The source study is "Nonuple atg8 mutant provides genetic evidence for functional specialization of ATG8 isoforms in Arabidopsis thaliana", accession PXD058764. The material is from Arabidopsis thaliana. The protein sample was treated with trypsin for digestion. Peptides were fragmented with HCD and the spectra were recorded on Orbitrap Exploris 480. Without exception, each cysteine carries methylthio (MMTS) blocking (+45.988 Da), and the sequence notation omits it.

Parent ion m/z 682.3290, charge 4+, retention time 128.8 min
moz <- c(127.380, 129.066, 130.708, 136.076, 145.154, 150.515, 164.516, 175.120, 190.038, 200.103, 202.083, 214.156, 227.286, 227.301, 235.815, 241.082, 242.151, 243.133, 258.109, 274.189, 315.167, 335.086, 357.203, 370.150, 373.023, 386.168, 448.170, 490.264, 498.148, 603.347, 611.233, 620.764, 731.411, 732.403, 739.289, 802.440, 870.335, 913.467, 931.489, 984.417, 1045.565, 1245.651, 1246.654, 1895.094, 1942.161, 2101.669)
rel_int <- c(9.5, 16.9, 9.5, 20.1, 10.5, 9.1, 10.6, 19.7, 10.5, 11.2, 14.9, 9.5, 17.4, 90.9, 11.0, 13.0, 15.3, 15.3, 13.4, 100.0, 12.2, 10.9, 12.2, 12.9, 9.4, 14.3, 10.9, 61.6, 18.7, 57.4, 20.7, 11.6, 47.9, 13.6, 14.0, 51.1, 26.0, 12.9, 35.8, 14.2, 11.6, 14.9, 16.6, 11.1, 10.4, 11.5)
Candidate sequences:
  YCGQLQMIQEQISNLEAQITDVR [0.99]
Mods: only the fixed ones; Precursor mass error: -0.2 ppm; Cleavages seen: 12 of 22; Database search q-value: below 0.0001; Source protein: Keratin, type I cytoskeletal 9 (KRT9, P35527); Residues: 405-427; Taxon: Homo sapiens
What each peak is:
136.076  Imm-Y
175.120  y1
200.103  internal AQ
202.083  internal SN
214.156  internal QL-28
242.151  internal QL
243.133  internal LE
258.109  internal QE
274.189  y2
315.167  internal ISN
335.086  internal CGQ
357.203  y6-18(2+)
386.168  internal QEQ
448.170  internal CGQL
490.264  y4
498.148  b4
603.347  y5
611.233  b5
731.411  y6
739.289  b6
802.440  y7
870.335  b7
913.467  y8-18
931.489  y8
1245.651  y11
1246.654  y11 iso1